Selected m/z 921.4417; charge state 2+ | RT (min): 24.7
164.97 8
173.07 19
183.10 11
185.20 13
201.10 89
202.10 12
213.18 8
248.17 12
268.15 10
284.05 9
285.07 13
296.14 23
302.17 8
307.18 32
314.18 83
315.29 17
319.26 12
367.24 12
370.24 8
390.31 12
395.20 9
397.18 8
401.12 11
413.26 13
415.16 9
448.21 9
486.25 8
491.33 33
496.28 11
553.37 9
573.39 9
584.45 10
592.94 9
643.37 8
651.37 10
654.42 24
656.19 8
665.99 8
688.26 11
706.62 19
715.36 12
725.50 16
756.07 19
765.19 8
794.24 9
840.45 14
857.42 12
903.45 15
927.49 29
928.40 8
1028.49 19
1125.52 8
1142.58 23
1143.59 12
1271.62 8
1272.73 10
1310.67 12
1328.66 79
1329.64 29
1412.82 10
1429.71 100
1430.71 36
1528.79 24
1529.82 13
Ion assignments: 248.17 is y2, 319.26 is y3, 390.31 is y4, 491.33 is y5, 654.42 is y6, 725.50 is y7, 840.45 is y8, 927.49 is y9, 1028.49 is y10, 1142.58 is y11, 1271.62 is y12, 1328.66 is y13, 1429.71 is y14, 715.36 is y14 2+, 1528.79 is y15, 765.19 is y15 2+, 857.42 is y17 2+, 201.10 is b2, 314.18 is b3, 413.26 is b4, 302.17 is y3-NH3, 1125.52 is y11-NH3, 1310.67 is y13-H2O, 756.07 is y15-H2O 2+, 183.10 is b2-H2O, 296.14 is b3-H2O, 395.20 is b4-H2O, 496.28 is b5-H2O, 553.37 is b6-H2O, 173.07 is a2, 486.25 is a5, 928.40 is y9 13C, 1143.59 is y11 13C, 1329.64 is y13 13C, 1430.71 is y14 13C, 1529.82 is y15 13C
Leading candidate: EAIVTGENTSDAYTAATK
ID confidence: 99%
Runners-up: -
Mods: none
Molecular formula: C77H124N20O32
Error: -0.1 ppm
Explained intensity: 73%
Bond coverage: 16 of 17
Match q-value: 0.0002
Measured neutral mass: 1840.869 Da
Residues whose order the peaks leave open: T17-K18

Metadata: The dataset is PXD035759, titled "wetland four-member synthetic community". Sample details: organism: Ruminiclostridium cellulolyticum + Desulfovibrio vulgaris + Methanospirillum hungatei + Methanosaeta concilii; strain: H10 + Hildenborough + JF-1 + GP6; material: cells (quad-culture cell pellet); medium: modified VM medium with 10 g/L cellulose. Digestion: trypsin. Instrument = LTQ Orbitrap Elite; fragmentation = HCD. Fragment m/z values are accurate only to about 0.5.